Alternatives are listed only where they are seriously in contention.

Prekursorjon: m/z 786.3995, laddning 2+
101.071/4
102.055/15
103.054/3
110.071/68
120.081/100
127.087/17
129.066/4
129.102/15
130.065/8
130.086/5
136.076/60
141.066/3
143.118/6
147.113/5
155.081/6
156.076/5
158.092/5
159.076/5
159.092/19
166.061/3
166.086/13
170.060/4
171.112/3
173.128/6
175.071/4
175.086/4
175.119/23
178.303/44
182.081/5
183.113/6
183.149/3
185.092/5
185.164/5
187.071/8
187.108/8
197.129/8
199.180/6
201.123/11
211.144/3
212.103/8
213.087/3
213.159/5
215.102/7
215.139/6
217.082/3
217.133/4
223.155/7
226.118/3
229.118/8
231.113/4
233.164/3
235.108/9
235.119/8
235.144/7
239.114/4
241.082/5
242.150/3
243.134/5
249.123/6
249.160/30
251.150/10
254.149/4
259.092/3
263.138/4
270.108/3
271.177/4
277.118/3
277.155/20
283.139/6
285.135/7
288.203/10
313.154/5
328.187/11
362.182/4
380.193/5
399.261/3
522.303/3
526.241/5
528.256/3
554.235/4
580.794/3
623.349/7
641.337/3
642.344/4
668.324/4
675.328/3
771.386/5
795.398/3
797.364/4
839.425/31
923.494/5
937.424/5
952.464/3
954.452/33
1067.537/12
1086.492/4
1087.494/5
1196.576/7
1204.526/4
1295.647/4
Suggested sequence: LYVEIN[Deamidated]SETSFLR [secure]
PTMs: deamidation on N6; Chemical formula: C71H110N16O24; Cleavages seen: 9 of 12; Observed mass: 1570.784 Da
Peak annotations: y1 (175.119), y2 (288.203), y4 (522.303), y5 (623.349), y7 (839.425), y8 (954.452), y9 (1067.537), y10 (1196.576), y11 (1295.647), b2 (277.155), y1-NH3 (158.092), y2-NH3 (271.177), y8-NH3 (937.424), a2 (249.160), Imm-E (102.055), Imm-F (120.081), Imm-Y (136.076)

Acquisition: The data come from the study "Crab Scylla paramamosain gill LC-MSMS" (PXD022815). The sample originates from Scylla paramamosain. Cleavage enzyme: trypsin. Mass spectrometer Orbitrap Fusion Lumos, fragmentation HCD.